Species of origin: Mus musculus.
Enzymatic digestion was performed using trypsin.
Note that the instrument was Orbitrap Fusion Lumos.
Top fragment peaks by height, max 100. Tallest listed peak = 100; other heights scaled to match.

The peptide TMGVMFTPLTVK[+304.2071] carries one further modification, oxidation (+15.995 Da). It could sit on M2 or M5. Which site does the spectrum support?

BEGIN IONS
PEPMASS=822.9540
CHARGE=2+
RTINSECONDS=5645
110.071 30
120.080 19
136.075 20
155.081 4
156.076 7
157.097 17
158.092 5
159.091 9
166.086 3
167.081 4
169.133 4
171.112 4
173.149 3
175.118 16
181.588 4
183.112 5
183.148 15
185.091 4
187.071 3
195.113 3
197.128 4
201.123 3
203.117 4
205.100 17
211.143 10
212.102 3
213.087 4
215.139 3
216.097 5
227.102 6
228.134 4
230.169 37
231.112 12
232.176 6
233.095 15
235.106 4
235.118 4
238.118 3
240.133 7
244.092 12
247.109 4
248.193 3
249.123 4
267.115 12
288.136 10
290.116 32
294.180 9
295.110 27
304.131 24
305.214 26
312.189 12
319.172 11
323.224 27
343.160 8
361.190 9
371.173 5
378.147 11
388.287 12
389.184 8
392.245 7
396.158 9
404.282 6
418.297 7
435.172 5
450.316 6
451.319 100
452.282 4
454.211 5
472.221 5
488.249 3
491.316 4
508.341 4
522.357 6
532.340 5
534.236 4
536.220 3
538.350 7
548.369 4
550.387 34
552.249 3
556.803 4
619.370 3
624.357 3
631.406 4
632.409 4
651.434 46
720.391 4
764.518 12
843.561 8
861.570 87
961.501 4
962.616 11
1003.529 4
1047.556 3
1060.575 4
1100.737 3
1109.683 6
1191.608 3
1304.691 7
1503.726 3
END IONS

It sits on M5: TMGVM[+15.9949]FTPLTVK[+304.2071]. For b2 at 233.095, b3 at 290.116 and b4 at 389.184, M5 gives a match and placement on M2 gives none.

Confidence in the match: confident, 99%
Identified fragments: imm F (120.080) | a2 (205.100) | b2 (233.095) | internal MGV (288.136) | b3 (290.116) | internal TPL-H2O (294.180) | internal GVM[+15.9949] (304.131) | cleaved tag (305.214) | internal TPL (312.189) | a4 (361.190) | b4-H2O (371.173) | internal M[+15.9949]FT-H2O (378.147) | b4 (389.184) | internal M[+15.9949]FT (396.158) | internal MGVM[+15.9949] (435.172) | y1 (451.319) | b5-CH4SO (472.221) | b5 (536.220) | y2 (550.387) | y3 (651.434) | y4 (764.518) | y5-H2O (843.561) | y5 (861.570) | y6 (962.616) | y7 (1109.683)